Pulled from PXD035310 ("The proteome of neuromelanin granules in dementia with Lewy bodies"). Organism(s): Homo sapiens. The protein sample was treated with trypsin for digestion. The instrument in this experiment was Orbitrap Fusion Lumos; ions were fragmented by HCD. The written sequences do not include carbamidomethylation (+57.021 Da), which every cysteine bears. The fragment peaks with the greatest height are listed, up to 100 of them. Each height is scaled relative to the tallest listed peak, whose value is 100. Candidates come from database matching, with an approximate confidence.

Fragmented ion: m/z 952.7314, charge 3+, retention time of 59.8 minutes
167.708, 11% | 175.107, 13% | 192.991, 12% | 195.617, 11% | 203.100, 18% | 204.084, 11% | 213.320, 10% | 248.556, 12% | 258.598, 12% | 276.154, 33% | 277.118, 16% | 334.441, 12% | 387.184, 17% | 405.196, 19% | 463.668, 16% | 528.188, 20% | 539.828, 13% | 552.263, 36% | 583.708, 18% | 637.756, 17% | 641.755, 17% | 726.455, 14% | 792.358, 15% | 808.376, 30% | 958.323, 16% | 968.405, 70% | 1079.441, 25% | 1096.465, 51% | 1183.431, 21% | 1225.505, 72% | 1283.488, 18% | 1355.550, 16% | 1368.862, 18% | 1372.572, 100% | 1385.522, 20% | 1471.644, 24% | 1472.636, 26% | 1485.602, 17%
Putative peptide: TTPQYM(ox)ENM(ox)EQVFEQCQQFEEK [90%]
Elemental formula: C120H178N30O45S3
Share of listed intensity explained: 65%
Bonds covered: 10 of 21
Protein: Protein kinase C and casein kinase substrate in neurons protein 1 (PACSIN1, Q9BY11)
Taxon: Homo sapiens
Measured neutral mass: 2855.172 Da
Residues whose order the peaks leave open: P3-Q11, E21-K22
Fragment matches:
* 175.107 = a2
* 203.100 = b2
* 276.154 = y2
* 277.118 = internal-FE
* 387.184 = y3-H2O
* 405.196 = y3
* 552.263 = y4
* 808.376 = y6
* 968.405 = y7
* 1079.441 = y8-NH3
* 1096.465 = y8
* 1225.505 = y9
* 1355.550 = y10-NH3
* 1372.572 = y10
* 1385.522 = b11
* 1471.644 = y11
* 1472.636 = y11 13C